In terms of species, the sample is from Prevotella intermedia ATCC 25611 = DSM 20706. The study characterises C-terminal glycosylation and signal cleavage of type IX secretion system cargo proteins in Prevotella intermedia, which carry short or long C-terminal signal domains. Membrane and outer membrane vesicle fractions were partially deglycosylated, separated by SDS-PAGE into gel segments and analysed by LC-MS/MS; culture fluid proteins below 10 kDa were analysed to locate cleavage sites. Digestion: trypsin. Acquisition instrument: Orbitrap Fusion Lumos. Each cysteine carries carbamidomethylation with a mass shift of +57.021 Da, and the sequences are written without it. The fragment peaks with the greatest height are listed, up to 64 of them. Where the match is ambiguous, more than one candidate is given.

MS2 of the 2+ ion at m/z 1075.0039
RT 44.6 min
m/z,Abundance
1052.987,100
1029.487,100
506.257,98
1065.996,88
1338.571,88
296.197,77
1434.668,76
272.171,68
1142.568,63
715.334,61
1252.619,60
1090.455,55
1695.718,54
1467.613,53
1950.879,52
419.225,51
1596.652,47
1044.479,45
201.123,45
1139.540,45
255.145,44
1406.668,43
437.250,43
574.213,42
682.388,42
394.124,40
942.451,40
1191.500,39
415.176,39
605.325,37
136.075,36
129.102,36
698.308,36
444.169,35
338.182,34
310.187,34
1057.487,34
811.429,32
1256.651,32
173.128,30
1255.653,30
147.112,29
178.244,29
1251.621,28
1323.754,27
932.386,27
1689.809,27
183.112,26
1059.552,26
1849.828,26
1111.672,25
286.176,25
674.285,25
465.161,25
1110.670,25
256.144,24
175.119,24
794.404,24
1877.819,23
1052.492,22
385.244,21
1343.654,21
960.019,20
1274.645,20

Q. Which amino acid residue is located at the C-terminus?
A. That is arginine (R).

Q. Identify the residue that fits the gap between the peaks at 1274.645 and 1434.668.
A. Spacing 160.023 -> cysteine (C) with carbamidomethylation, residue mass 160.031.

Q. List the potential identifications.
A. [Acetyl]-RGVVVEEFTGTGCPWCPR (strong)

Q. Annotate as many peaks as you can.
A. 175.119 -> y_1; 255.145 -> y_2-NH3; 272.171 -> y_2; 338.182 -> b_3-NH3; 415.176 -> y_3-NH3; 437.250 -> b_4-NH3; 444.169 -> internal CPW; 682.388 -> b_6; 698.308 -> y_5-NH3; 715.334 -> y_5; 794.404 -> b_7-NH3; 811.429 -> b_7; 932.386 -> y_7; 1059.552 -> b_9; 1065.996 -> prec-H2O++; 1090.455 -> y_9; 1191.500 -> y_10; 1274.645 -> b_12; 1338.571 -> y_11; 1406.668 -> a_13; 1434.668 -> b_13; 1467.613 -> y_12; 1596.652 -> y_13; 1695.718 -> y_14; 1849.828 -> a_16; 1877.819 -> b_16; 1950.879 -> y_17

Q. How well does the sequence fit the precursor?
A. We calculate m/z 1075.0013, so the error is +2.4 ppm.

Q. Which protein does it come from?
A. Hemin-binding protein (CTM58_03705, A0A2M8TTK8), residues 346 to 363 (shared; other genes: 13).